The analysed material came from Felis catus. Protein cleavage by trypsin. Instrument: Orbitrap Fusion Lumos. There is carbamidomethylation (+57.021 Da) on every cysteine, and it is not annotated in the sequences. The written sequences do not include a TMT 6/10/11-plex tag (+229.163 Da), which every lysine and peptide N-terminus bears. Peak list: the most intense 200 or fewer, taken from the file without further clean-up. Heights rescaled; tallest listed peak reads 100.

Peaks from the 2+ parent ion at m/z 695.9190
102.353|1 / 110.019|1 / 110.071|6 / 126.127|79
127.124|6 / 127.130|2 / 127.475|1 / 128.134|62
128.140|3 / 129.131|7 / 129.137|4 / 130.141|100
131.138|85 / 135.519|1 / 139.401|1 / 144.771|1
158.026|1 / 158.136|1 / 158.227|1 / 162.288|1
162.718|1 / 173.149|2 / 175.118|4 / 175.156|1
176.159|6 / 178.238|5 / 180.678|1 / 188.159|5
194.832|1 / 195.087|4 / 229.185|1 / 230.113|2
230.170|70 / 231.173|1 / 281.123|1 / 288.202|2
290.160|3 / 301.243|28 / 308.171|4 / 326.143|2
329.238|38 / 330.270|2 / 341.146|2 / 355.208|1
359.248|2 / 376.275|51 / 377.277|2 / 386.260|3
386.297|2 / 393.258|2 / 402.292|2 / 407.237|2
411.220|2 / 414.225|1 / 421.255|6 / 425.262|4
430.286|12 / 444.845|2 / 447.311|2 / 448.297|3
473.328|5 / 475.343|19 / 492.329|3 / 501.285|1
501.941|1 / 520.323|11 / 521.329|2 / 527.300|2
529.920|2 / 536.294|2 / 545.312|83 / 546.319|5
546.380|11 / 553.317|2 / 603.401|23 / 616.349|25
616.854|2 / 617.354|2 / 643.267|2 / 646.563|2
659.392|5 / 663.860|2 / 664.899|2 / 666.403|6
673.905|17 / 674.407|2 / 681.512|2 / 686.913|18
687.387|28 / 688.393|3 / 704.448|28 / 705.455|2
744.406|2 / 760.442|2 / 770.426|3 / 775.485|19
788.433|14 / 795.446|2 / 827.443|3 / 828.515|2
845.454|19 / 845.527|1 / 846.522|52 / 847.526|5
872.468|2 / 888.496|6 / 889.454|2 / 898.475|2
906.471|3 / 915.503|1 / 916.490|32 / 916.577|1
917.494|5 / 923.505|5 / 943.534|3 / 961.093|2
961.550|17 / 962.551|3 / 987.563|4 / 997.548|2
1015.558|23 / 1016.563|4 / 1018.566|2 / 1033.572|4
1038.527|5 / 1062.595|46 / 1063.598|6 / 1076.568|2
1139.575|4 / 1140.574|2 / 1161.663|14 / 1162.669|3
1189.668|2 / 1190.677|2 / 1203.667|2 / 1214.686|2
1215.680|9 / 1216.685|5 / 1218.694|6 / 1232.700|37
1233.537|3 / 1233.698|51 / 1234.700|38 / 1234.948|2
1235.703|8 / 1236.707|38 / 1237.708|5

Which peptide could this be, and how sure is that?
- VTDAATGAVK - almost certain

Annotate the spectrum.
130.141 reporter, 131.138 reporter, 545.312 b3, 126.127 reporter, 230.170 whole tag, 128.134 reporter, 846.522 y7, 376.275 y1, 1062.595 y9, 329.238 b1, 916.490 b8, 301.243 a1, 704.448 y5, 687.387 b5, 616.349 b4, 603.401 y4, 1015.558 b9, 775.485 y6, 475.343 y2, 845.454 b7, 686.913 precursor-H2O^2, 961.550 y8, 788.433 b6, 430.286 b2, 546.380 y3, 129.131 reporter, 1063.598 y9 isotope, 127.124 reporter, 888.496 a8, 917.494 b8 isotope, 847.526 y7 isotope, 546.319 b3 isotope, 659.392 a5, 1016.563 b9 isotope, 987.563 a9, 129.137 reporter, 962.551 y8 isotope, 128.140 reporter, 827.443 b7-H2O, 770.426 b6-H2O, 688.393 b5 isotope, 943.534 y8-H2O, 127.130 reporter, 617.354 b4 isotope, 898.475 b8-H2O, 705.455 y5 isotope, 760.442 a6, 997.548 b9-H2O, 377.277 y1 isotope, 359.248 y1-NH3, 402.292 a2, 230.113 int(ATG), 828.515 y7-H2O, 527.300 b3-H2O, 231.173 whole tag isotope

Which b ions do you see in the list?
b1, b2, b3, b4, b5, b6, b7, b8 and b9.

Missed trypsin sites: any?
None present.

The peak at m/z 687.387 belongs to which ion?
The signal at m/z 687.387 corresponds to b5, namely the first 5 residues (VTDAA), charge 1+.

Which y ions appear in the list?
y1, y2, y3, y4, y5, y6, y7, y8 and y9.